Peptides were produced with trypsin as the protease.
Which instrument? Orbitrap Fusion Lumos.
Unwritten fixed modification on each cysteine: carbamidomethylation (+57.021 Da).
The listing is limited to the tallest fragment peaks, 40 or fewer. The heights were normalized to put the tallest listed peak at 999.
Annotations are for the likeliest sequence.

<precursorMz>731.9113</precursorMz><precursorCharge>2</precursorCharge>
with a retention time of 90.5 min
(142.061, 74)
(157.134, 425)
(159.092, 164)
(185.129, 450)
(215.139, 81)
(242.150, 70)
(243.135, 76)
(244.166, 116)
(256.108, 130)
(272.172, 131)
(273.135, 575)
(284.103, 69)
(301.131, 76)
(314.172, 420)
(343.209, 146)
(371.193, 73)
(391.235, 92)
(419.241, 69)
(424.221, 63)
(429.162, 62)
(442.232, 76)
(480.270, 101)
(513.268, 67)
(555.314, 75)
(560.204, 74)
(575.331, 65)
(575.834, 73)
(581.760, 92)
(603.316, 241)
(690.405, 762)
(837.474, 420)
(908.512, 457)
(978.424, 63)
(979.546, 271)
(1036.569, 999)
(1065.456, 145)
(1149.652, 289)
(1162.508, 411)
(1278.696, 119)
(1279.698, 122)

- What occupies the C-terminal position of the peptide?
  Arginine (R).

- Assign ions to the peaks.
  272.172 → y2+ +PR
343.209 → y3+ +A
480.270 → y4+ +H
690.405 → y6+ +PL
837.474 → y7+ +F
419.241 → y7++
908.512 → y8+ +A
979.546 → y9+ +A
1036.569 → y10+ +G
1149.652 → y11+ +L
575.331 → y11++
1278.696 → y12+ +E
185.129 → b2+ +AL
314.172 → b3+ +E
555.314 → b6+ +LGA
157.134 → a2+
215.139 → int. LE-CO
242.150 → int. LGA
243.135 → int. LE
371.193 → int. ELGA
575.834 → y11++ iso1
1279.698 → y12+ iso1

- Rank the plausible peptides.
  ALELGAAFPLHAPR (99%)

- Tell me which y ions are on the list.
  y2, y3, y4, y6, y7, y8, y9, y10, y11 and y12.

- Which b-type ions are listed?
  b2, b3 and b6.

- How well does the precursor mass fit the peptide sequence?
  The theoretical m/z is 731.9119, which gives an error of -0.8 ppm.